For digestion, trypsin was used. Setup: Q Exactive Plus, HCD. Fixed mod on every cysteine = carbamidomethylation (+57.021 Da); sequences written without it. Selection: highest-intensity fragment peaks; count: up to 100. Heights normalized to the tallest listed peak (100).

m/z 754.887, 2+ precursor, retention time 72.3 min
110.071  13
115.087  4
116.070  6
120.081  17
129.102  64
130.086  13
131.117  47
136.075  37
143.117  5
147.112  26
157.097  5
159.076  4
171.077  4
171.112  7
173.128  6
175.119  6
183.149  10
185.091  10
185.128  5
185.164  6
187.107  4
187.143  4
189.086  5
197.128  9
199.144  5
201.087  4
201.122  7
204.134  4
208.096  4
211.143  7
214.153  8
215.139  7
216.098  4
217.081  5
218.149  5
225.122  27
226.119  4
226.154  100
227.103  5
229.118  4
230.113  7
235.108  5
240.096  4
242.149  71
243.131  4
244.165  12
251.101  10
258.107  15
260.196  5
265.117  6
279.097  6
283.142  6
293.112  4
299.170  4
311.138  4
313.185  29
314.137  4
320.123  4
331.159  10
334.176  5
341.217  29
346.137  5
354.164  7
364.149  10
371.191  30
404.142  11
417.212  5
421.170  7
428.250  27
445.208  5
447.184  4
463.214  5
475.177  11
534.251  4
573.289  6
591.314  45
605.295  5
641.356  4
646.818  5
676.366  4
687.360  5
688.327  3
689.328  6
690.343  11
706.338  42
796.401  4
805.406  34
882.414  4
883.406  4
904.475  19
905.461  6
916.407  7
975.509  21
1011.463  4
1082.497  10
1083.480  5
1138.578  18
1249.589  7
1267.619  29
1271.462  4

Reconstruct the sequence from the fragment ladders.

The precursor m/z of 754.887 at charge 2+ translates to a neutral mass of 1507.759 Da.

Take water plus a proton (19.018) as the start and read the y series from the C-terminus:
y1 116.070: +97.052 = P
y2 244.165: +128.095 = K
y3 341.217: +97.052 = P
y4 428.250: +87.033 = S
y5 591.314: +163.064 = Y
y6 706.338: +115.024 = D
y7 805.406: +99.068 = V
y8 904.475: +99.069 = V
y9 975.509: +71.034 = A
y10 1138.578: +163.069 = Y
y11 1267.619: +129.041 = E
Final y -> MH+: 241.15 = maybe L/I + Q; order not shown

We read the b series from the N-terminus, starting from a proton (1.007):
b2 242.149: +241.142 = maybe L/I + Q; order not shown
b3 371.191: +129.042 = E
b4 534.251: +163.060 = Y
b5 605.295: +71.044 = A

Result: [241.142 Da]EYAVVDYSPKP, incomplete where a mass is shown.

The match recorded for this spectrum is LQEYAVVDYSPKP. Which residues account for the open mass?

The gap of 241.142 is LQ, calculated 241.143.
Whole peptide: calculated 1507.756 Da, measured 1507.759.

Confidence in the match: secure
Assignments: 116.070 -> y1, 136.075 -> Imm-Y, 143.117 -> AV-CO internal, 157.097 -> SP-CO internal, 171.112 -> AV internal, 185.091 -> SP internal, 199.144 -> VV internal, 214.153 -> a2, 225.122 -> b2-NH3, 226.154 -> y2-H2O, 230.113 -> QE-CO internal, 235.108 -> YA internal, 240.096 -> QE-H2O internal, 242.149 -> b2, 244.165 -> y2, 251.101 -> YS internal, 258.107 -> QE internal, 265.117 -> EY-CO internal, 279.097 -> DY internal, 293.112 -> EY internal, 313.185 -> SPK internal, 334.176 -> YAV internal, 341.217 -> y3, 346.137 -> EYA-H2O internal, 354.164 -> b3-NH3, 364.149 -> EYA internal, 371.191 -> b3, 421.170 -> QEY internal, 428.250 -> y4, 463.214 -> EYAV internal, 534.251 -> b4, 591.314 -> y5, 605.295 -> b5, 688.327 -> y6-H2O, 689.328 -> y12-H2O^2, 706.338 -> y6, 805.406 -> y7, 904.475 -> y8, 975.509 -> y9, 1138.578 -> y10, 1267.619 -> y11